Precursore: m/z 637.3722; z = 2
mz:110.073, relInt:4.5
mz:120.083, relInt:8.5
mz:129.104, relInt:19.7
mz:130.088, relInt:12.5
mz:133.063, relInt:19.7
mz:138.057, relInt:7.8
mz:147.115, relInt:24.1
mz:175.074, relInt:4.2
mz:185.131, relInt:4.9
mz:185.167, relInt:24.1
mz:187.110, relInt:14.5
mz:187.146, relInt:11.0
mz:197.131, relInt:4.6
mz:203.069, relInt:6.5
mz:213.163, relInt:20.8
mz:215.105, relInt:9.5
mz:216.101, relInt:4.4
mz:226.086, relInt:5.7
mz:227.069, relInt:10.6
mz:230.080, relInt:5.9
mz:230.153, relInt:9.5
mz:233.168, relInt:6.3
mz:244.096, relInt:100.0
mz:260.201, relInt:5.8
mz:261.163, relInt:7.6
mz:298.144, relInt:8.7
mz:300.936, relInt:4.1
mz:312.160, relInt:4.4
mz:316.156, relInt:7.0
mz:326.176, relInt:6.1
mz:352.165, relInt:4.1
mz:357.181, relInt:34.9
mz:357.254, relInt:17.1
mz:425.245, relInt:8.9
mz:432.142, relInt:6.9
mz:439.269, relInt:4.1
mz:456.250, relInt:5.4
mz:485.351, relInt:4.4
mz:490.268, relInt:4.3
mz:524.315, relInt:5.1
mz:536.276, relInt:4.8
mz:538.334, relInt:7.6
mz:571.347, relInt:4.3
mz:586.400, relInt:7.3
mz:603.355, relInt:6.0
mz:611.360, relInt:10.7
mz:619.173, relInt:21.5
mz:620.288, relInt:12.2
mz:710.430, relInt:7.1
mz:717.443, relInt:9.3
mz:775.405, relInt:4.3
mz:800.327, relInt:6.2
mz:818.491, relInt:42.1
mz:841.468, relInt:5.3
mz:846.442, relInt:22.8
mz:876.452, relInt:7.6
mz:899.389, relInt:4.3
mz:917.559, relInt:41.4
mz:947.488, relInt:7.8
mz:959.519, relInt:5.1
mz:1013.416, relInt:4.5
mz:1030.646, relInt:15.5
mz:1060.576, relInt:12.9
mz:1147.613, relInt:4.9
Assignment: DQIVTMTKPLK
Chance of being right: 99%
PTMs: none | Molecular formula: C56H100N14O17S | Calculated mass: 1272.7112 Da | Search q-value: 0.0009 | Cleavage: one end was not made by the enzyme | Order taken from the database: D1-Q2
Peak assignments:
mz,ion
147.115,y_1
260.201,y_2
357.254,y_3
485.351,y_4
586.400,y_5
717.443,y_6
818.491,y_7
917.559,y_8
1030.646,y_9
244.096,b_2
357.181,b_3
456.250,b_4
129.104,y_1-H2O
130.088,y_1-NH3
571.347,y_10-NH3++
226.086,b_2-H2O
227.069,b_2-NH3
216.101,a_2
185.167,internal-IV-CO
213.163,internal-IV
230.153,internal-TK

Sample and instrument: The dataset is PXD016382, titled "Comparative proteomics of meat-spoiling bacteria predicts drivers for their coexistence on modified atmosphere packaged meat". The sample: material: bacterial cells; medium: meat simulation medium; time: exponential growth phase. enzyme=trypsin. The peptide ions were fragmented by HCD; the mass spectrometer was Q Exactive HF-X.